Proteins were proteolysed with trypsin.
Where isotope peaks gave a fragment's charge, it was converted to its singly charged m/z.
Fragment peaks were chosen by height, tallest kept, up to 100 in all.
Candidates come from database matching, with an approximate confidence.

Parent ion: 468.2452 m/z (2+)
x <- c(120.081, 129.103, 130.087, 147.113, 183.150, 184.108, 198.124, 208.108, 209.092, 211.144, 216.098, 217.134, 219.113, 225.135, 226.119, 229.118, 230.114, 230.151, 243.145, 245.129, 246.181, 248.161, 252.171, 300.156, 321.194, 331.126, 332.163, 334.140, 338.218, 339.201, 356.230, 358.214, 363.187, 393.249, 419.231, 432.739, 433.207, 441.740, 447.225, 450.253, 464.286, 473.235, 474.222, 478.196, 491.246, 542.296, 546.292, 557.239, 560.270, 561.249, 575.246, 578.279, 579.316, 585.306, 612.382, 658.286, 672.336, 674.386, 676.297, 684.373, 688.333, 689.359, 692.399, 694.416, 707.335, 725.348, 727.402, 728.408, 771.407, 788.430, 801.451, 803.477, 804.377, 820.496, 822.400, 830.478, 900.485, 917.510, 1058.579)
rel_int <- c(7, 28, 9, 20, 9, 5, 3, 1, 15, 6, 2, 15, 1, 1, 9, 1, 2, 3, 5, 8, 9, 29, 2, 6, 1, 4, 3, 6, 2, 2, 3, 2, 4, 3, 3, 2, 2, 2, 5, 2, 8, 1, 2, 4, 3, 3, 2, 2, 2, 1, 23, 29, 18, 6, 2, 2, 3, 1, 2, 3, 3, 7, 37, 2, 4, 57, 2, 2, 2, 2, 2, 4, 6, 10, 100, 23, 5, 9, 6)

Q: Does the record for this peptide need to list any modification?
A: The answer is no.

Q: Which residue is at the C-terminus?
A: Lysine (K).

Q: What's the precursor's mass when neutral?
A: Neutral mass = 2 × (m/z − 1.00728) = 934.476 Da.

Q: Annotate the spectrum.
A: y1 +K (147.11) | y2 +T (248.16) | y3 +D (363.19) | y4 +Q (491.25) | y5 +S (578.28) | y6 +F (725.35) | y7 +P (822.40) | b2 +LP (211.14) | b3 +F (358.21) | b6 +SQD (688.33) | y1-H2O (129.10) | y1-NH3 (130.09) | y2-H2O (230.15) | y4-H2O (473.24) | y4-NH3 (474.22) | y5-H2O (560.27) | y5-NH3 (561.25) | y6-H2O (707.34) | a2 (183.15) | internal-SQ (216.10) | internal-PF-CO (217.13) | internal-PF (245.13) | internal-SQD (331.13) | internal-PFS (332.16) | internal-FSQD (478.20) | internal-PFSQD (575.25) | internal-PFSQDT (676.30) | imm. F (120.08)

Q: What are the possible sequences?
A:
#1 LPFSQDTK | 0.99

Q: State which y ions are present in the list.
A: y1, y2, y3, y4, y5, y6 and y7.

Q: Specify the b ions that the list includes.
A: b2, b3 and b6.

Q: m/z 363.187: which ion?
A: The ion at m/z 363.187 is y3, corresponding to the last 3 residues (DTK), charge 1+.